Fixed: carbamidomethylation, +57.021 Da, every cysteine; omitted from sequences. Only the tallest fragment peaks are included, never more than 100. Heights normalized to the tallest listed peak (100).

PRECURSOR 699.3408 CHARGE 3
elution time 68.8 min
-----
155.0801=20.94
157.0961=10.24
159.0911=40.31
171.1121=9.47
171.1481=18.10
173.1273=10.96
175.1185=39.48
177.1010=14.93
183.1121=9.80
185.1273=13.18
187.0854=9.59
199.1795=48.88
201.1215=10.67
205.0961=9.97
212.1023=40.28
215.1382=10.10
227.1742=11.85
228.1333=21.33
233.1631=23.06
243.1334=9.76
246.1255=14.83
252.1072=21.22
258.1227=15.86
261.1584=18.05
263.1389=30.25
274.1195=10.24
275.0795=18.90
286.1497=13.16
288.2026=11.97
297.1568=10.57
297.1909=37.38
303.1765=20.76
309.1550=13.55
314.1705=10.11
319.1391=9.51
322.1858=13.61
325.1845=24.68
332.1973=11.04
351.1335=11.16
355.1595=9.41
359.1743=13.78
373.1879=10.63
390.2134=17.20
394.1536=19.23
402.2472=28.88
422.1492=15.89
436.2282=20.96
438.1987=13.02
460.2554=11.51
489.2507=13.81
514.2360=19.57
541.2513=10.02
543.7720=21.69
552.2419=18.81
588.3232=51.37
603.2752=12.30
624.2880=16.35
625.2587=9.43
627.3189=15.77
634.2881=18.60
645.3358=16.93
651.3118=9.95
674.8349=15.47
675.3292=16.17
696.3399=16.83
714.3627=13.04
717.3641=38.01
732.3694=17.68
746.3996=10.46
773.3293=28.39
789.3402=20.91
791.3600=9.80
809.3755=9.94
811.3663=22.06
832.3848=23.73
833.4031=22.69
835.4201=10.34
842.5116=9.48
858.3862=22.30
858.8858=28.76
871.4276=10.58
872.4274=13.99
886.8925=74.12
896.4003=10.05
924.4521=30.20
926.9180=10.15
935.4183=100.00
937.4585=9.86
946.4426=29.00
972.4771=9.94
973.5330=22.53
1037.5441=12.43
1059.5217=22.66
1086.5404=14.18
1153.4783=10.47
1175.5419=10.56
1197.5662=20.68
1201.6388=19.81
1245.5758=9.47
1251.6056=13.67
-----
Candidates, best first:
* IIPGGIYDADLNDEWVQR plus a sodium ion in place of a proton (+21.982 Da), site not determined 90%
Species: Homo sapiens
Neutral mass: 2095.001 Da
Fragment matches: 159.09 imm. W, 175.12 y1, 199.18 a2, 212.10 PGG internal, 227.17 b2, 228.13 GGI internal, 286.15 y2-NH3, 303.18 y2, 325.18 IPGG internal, 402.25 y3, 588.32 y4, 625.26 PGGIYD[Cation:Na] internal, 717.36 y5, 773.33 y12(2+), 832.38 y6, 858.39 y14(2+), 858.89 y14(2+)+i, 886.89 y15(2+), 935.42 y16(2+), 946.44 y7, 1059.52 y8, 1245.58 y10

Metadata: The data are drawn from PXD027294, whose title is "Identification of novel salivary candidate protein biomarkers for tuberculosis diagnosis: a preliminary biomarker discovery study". The analysed material came from Homo sapiens. Salivary proteins methanol/chloroform precipitated, FASP trypsin digestion, C18 desalting; nanoLC C18 (60 min 6-40% acetonitrile gradient) on Q Exactive Orbitrap, top-10 data-dependent acquisition, positive mode. Experimental condition: material: saliva. Cleaved with trypsin. Run on Q Exactive, fragmented with HCD.